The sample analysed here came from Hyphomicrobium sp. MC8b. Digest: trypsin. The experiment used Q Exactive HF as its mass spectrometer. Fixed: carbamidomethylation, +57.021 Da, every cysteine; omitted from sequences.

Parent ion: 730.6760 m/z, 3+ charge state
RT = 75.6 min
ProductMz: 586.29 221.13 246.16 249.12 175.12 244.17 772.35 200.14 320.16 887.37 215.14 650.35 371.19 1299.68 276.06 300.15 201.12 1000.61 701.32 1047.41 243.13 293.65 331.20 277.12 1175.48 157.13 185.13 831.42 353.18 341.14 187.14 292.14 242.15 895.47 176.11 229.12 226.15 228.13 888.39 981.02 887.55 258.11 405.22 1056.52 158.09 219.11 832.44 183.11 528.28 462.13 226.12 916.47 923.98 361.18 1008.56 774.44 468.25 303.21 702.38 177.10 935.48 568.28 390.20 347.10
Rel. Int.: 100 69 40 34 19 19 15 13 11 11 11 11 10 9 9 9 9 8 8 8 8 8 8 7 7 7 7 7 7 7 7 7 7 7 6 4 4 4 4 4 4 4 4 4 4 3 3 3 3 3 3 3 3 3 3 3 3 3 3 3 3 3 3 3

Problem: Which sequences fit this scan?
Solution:
* IEQLAFELAGACDADPQDAR | very high

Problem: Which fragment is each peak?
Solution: 157.13: int(LA-28), 158.09: y1-17, 175.12: y1, 185.13: int(LA), 215.14: a2, 219.11: int(AF), 226.12: int(PQ), 242.15: int(QL), 243.13: b2, 246.16: y2, 249.12: int(FE-28), 258.11: int(EQ), 276.06: int(CD), 277.12: int(FE), 293.65: y5^2, 341.14: int(DPQ), 347.10: int(ACD), 353.18: b3-18, 361.18: y3, 371.19: b3, 390.20: int(FEL), 462.13: int(CDAD), 568.28: y5-18, 586.29: y5, 701.32: y6, 702.38: b6, 772.35: y7, 831.42: b7, 1047.41: y9, 1175.48: y11

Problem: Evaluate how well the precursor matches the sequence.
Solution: Using the theoretical m/z of 730.6759, one obtains an error of +0.1 ppm.